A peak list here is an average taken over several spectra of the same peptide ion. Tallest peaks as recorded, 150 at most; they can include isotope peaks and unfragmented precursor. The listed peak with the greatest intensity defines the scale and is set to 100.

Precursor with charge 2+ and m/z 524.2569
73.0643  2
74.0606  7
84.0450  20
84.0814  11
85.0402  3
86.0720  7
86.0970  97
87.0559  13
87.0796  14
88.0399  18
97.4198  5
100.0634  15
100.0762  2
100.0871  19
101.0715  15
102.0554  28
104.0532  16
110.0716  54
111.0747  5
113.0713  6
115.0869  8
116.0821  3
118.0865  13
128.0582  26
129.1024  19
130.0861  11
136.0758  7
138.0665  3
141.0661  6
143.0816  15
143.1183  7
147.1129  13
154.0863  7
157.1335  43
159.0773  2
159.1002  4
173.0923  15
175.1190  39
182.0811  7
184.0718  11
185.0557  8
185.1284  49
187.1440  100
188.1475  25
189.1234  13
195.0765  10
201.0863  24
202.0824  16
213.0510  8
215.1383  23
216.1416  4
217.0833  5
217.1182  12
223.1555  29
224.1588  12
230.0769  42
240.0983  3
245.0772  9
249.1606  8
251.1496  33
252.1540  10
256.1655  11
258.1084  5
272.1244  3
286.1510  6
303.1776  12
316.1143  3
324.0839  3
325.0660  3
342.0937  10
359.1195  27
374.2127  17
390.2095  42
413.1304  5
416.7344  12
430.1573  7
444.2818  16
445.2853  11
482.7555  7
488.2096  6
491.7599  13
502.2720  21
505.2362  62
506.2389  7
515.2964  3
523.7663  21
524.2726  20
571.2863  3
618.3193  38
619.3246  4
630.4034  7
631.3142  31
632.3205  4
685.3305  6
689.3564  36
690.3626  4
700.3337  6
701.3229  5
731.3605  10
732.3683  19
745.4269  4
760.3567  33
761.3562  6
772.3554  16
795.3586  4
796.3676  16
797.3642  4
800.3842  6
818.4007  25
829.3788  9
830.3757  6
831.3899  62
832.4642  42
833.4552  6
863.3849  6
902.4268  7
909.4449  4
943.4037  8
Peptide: L[Dioxidation]AAEEQAQR
Posterior probability: 0.99
Molecular formula: C41H70N14O18
Monoisotopic mass: 1046.4993 Da
Share of listed intensity explained: 24%
Organism: Escherichia coli
Stretches of unproven order: none
Explained peaks: immonium E-H2O = 84.05, immonium L/I = 86.10, immonium Q = 101.07, immonium E = 102.06, a1 = 118.09, y1 = 175.12, a2 = 189.12, b2 = 217.12, AAE internal = 272.12, y2-NH3 = 286.15, y2 = 303.18, y3 = 374.21, y4 = 502.27, y5 = 631.31, y5 isotope = 632.32, y6 = 760.36, y6 isotope = 761.36, y7 = 831.39, y8 = 902.43

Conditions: The material is from Escherichia coli. The technique used to fragment the peptides was HCD.